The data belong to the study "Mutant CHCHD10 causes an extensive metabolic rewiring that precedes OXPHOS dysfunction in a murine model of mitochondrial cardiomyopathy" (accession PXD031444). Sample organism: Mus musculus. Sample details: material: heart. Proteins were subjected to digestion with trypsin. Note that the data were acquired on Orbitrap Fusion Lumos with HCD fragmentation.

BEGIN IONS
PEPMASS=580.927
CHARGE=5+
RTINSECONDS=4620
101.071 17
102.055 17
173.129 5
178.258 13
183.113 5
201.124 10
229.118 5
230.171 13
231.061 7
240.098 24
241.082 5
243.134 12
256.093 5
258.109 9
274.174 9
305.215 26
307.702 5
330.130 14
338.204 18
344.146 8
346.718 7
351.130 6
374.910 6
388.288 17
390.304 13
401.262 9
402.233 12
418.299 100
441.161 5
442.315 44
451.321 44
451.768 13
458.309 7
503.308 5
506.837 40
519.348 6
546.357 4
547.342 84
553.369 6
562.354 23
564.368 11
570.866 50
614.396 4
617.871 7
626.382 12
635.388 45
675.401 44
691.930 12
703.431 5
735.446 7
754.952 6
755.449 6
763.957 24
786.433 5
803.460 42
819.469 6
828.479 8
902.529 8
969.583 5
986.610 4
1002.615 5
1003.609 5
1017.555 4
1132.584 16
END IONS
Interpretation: [TMTpro]-LEQQVDDLEGSLEQEK[TMTpro]K[TMTpro], 0.99
Modified residues: a TMTpro tag on the N-terminus, a TMTpro tag on K16 and a TMTpro tag on K17 | Molecular formula: C107[13C]21H213N25[15N]6O43 | Bonds covered: 16 of 16 | Residues the ladder does not order: none
Labelled peaks:
mz,ion
101.07,imm(Q)
102.06,imm(E)
173.13,internal SL-CO
183.11,internal SL-H2O
201.12,internal SL
229.12,internal DL
231.06,internal DD
240.10,internal EQ-H2O
243.13,internal LE
258.11,internal EQ
305.22,tag ion
330.13,internal VDD
344.15,internal DDL
390.30,a1
418.30,b1
442.32,y2++
451.32,y1
506.84,y3++
519.35,a2
547.34,b2
562.35,y4-NH3++
570.87,y4++
626.38,y5-H2O++
635.39,y5++
675.40,b3
691.93,y6++
735.45,y7++
754.95,y8-H2O++
755.45,y8-NH3++
763.96,y8++
786.43,b4-NH3
803.46,b4
819.47,y9-H2O++
828.48,y9++
902.53,b5
1017.56,b6
1132.58,b7